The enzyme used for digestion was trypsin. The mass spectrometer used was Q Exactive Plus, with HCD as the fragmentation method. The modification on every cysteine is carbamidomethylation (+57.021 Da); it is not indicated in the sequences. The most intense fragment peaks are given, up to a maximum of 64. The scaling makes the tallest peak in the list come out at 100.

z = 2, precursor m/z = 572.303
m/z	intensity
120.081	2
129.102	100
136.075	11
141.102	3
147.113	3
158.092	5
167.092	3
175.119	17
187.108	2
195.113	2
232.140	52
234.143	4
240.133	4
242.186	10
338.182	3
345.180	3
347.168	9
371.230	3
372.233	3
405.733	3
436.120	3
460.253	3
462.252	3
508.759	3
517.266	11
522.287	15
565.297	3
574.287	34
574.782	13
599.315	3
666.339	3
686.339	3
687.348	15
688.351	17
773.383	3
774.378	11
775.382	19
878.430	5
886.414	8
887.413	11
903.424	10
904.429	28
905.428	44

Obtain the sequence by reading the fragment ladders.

Taking the precursor at m/z 572.303 with its charge of 2+, we get a neutral mass of 1142.591 Da.

y series, C-terminal residue first, counted from water plus a proton (19.018):
y1 175.119: +156.101 = R
y2 232.140: +57.021 = G
y3 347.168: +115.028 = tentatively D
y4 460.253: +113.085 = L/I
y6 686.339: +226.086 = a gap consistent with E + P
y7 773.383: +87.044 = S
Subtract the last y ion from the whole peptide (MH+): 370.22 = an unresolved gap

Stepping through the b ions from the N-terminus, beginning from a proton (1.007):
b2 242.186: +241.179 = a gap consistent with K + L/I
b3 371.230: +129.044 = E

These steps get as far as (241.179 Da)ES(226.086 Da)L(115.028 Da)GR, leaving the gaps open. I and L are not distinguished.

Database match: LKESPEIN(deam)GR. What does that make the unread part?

- LK: calculated 241.179, observed 241.179
- PE: calculated 226.095, observed 226.086
- N(deam): calculated 115.027, observed 115.028
The whole peptide comes to 1142.593 Da, against 1142.591 measured.

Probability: 98%
Explained peaks: 158.092 is y1-NH3, 175.119 is y1, 232.140 is y2, 242.186 is b2, 345.180 is internal KES, 347.168 is y3, 371.230 is b3, 460.253 is y4, 666.339 is b6-H2O, 686.339 is y6, 773.383 is y7